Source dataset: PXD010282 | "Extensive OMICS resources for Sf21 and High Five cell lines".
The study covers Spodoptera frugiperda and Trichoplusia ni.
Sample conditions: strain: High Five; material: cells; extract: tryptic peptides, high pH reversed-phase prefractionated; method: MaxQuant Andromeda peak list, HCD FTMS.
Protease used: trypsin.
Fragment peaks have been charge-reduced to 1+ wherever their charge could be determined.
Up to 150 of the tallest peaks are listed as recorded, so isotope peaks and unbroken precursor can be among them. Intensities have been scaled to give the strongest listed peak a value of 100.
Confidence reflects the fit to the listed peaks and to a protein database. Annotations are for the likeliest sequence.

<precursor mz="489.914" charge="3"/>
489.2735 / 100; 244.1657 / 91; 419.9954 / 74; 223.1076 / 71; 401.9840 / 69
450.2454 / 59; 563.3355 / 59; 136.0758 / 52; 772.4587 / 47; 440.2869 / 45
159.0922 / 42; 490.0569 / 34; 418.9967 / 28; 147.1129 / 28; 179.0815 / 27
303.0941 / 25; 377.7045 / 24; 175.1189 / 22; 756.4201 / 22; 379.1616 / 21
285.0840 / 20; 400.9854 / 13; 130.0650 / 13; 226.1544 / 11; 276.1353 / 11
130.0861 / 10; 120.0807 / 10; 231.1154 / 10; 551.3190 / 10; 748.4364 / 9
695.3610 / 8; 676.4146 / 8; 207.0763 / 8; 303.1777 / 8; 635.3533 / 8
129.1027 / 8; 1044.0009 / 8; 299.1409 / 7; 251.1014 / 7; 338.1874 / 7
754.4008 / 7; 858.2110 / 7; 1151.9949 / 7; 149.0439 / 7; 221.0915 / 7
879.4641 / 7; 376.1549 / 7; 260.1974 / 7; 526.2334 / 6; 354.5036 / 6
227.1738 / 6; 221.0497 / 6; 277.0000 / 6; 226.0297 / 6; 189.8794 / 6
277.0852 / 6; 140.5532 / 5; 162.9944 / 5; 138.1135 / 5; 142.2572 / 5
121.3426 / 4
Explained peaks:
- 120.0807: F immonium
- 129.1027: y1-H2O
- 130.0861: y1-NH3
- 136.0758: Y immonium
- 147.1129: y1
- 159.0922: W immonium
- 223.1076: a2
- 226.1544: y2-H2O
- 244.1657: y2
- 251.1014: b2
- 379.1616: b3
- 440.2869: y4
- 526.2334: b4
- 551.3190: y5-NH3
- 756.4201: y7
Top hit: SYQFWSTQPVPK (secure)
Molecular formula: C70H98N16O19; Theoretical neutral mass: 1466.7194 Da; Intensity explained: 34%; Protein: Glycylpeptide N-tetradecanoyltransferase (LOC118279516, A0A2H1WVX7); Position in protein: 89-100; Precursor neutral mass: 1466.720 Da